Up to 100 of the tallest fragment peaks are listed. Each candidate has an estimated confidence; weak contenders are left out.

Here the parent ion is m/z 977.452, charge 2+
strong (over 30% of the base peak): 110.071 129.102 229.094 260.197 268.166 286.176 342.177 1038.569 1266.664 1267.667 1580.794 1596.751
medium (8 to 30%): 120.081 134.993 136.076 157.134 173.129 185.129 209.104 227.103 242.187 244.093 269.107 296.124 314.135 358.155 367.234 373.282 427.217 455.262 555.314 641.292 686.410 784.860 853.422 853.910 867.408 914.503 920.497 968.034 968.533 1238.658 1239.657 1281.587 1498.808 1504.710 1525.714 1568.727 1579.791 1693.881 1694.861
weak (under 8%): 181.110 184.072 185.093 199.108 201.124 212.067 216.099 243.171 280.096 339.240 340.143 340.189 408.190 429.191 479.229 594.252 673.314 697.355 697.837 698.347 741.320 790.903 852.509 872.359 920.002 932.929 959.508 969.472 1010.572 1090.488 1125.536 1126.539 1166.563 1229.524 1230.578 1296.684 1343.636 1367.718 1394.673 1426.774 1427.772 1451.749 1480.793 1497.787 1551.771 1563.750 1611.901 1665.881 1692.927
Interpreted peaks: {"110.07": "H immonium", "120.08": "F immonium", "136.08": "Y immonium", "216.10": "a2", "244.09": "b2", "340.14": "y3-H2O", "358.16": "y3", "429.19": "y4", "641.29": "b11^2+", "673.31": "y6", "697.84": "b12^2+", "867.41": "b15^2+", "932.93": "b16^2+", "1166.56": "b10", "1281.59": "b11", "1394.67": "b12", "1525.71": "b13", "1563.75": "y14", "1596.75": "b14"}
Proposed peptide: NEFGYSNRVVDLMAHMA
How sure: 99%
PTMs: none
Elemental formula: C84H128N24O26S2
Monoisotopic mass: 1952.8873 Da
Backbone bonds with an ion: 9 of 16
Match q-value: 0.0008
Source protein: Glyceraldehyde-3-phosphate dehydrogenase (GAPDH, P04406)
Residues: 316-332
Taxon: Homo sapiens
Precursor neutral mass: 1952.889 Da
Order not shown by the fragments: N1-E2, G4-V10
Probable co-eluting peptide: NNLLAGLRGEPMPSELKL [z=2] - b2 229.09, y2 260.20, b3 342.18, y3 373.28, b4 455.26, y6 686.41, b8 852.51, y8 914.50, b10 1038.57, b12 1266.66, y13 1426.77, b15 1579.79

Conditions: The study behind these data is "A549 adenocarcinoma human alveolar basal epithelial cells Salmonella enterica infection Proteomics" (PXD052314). Species in the dataset: Escherichia coli and Homo sapiens. Take into account that no protease digestion was applied to these peptides. Instrument used: Orbitrap Exploris 480. Fragmentation used: HCD.